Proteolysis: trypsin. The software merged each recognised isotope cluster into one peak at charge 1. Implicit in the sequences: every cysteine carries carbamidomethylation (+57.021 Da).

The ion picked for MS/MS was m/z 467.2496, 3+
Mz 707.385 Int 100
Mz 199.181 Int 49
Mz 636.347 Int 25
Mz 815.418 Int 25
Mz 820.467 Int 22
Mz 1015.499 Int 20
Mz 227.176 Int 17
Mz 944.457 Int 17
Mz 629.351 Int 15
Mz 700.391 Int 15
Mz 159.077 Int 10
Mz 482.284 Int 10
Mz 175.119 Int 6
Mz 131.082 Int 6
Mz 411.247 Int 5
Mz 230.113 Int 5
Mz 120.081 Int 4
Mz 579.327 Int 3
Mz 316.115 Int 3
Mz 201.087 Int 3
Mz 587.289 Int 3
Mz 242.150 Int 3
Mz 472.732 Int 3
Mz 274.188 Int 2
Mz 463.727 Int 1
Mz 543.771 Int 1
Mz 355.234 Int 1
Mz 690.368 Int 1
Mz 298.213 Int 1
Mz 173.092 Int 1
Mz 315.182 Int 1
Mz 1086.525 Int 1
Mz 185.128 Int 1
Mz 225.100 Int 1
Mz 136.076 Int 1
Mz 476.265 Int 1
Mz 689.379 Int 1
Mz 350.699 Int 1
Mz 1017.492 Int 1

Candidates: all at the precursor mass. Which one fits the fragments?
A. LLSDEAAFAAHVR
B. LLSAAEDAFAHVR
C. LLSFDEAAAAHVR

B, namely LLSAAEDAFAHVR. Match counts for b and y ions: 10 for A, 16 for B and 8 for C.

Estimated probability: 0.99
Ion assignments: Imm-F at 120.081, internal SA-CO at 131.082, internal SA at 159.077, internal AE-CO at 173.092, y1 at 175.119, a2 at 199.181, internal AE at 201.087, b2 at 227.176, internal SAA at 230.113, y2 at 274.188, y5^2+ at 315.182, internal AED at 316.115, y6^2+ at 350.699, y3 at 411.247, y8-H2O^2+ at 463.727, y8^2+ at 472.732, y4 at 482.284, y10^2+ at 543.771, y11^2+ at 587.289, y5 at 629.351, y6 at 700.391, y7 at 815.418, y8 at 944.457, y9 at 1015.499, y10 at 1086.525